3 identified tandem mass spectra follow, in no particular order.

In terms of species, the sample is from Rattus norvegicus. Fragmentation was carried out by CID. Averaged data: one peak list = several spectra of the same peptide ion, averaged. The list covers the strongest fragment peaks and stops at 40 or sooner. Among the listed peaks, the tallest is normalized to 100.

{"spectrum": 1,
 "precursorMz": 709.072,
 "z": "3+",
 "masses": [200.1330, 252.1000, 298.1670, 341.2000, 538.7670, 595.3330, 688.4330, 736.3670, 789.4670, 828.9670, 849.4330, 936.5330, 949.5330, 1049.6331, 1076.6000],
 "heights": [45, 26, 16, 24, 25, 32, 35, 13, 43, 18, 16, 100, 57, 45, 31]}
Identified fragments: {"y6": 688.4330, "y7": 789.4670, "y8": 936.5330, "y9": 1049.6331, "y15^2": 828.9670, "y17^2": 949.5330, "b10": 1076.6000, "b11^2": 595.3330, "a2": 200.1330}
Peptide call: NLLQGLSHNVIFTLDSLLK
Confidence in the match: highly likely, 90%
Competing matches: -
Elemental formula: C97H161N25O28; Theoretical neutral mass: 2124.1943 Da; Stretches of unproven order: N1-L2, L3-Q4, G5-V10, L14-K19

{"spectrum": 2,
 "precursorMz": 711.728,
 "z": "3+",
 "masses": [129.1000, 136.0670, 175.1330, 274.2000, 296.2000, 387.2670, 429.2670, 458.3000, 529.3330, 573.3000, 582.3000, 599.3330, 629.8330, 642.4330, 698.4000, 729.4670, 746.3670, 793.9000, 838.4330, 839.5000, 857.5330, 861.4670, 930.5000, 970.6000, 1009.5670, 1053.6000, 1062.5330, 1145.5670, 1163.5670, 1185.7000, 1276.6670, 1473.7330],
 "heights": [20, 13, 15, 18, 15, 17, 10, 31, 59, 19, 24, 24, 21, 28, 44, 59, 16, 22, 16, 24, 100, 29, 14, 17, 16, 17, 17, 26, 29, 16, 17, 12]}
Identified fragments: {"y3": 387.2670, "y4": 458.3000, "y5": 529.3330, "y6": 642.4330, "y7": 729.4670, "y8": 857.5330, "y8^2": 429.2670, "y9": 970.6000, "y11": 1185.7000, "b5": 599.3330, "b6": 698.4000, "b7": 861.4670, "b9": 1062.5330, "b10": 1163.5670, "b10^2": 582.3000, "b11": 1276.6670, "b13^2": 746.3670, "b15^2": 838.4330, "b17^2": 930.5000, "y8-H2O": 839.5000, "y10-H2O": 1053.6000, "b10-H2O": 1145.5670, "b10-H2O^2": 573.3000, "b11-H2O^2": 629.8330, "b13-H2O": 1473.7330, "b14-H2O^2": 793.9000, "PVV internal": 296.2000}
Peptide call: Q[-17.0265]YKPVVYSNTIQSLAAIVR
Confidence in the match: almost certain, 99%
Competing matches: -
Elemental formula: C98H157N25O28; Theoretical neutral mass: 2132.1630 Da; Stretches of unproven order: Q1-V5, V18-R19

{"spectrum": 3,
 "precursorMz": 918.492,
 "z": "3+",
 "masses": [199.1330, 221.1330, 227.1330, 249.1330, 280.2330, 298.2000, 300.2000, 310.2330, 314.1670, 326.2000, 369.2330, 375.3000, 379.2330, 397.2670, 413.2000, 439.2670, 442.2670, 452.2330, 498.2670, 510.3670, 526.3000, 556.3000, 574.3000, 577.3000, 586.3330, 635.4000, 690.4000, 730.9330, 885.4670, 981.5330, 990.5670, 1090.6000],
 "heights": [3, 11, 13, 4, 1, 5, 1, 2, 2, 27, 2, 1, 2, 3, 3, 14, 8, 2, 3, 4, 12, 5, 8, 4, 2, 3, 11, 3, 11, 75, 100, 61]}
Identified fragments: {"y4": 442.2670, "y9": 981.5330, "y16^2": 885.4670, "y18^2": 990.5670, "y20^2": 1090.6000, "b2": 249.1330, "b5": 574.3000, "b5-H2O": 556.3000, "a2": 221.1330, "VIS internal": 300.2000, "PEVI internal": 439.2670, "PEVIS internal": 526.3000, "PLVPLD internal": 635.4000}
Peptide call: TFPEVISPLVPLDNHIPENAQPGIR
Confidence in the match: highly likely, 90%
Competing matches: -
Elemental formula: C125H197N33O37; Theoretical neutral mass: 2752.4548 Da; Stretches of unproven order: T1-F2, P3-V5, I6-S7, P8-L9, V10-I16, P17-Q21, P22-R25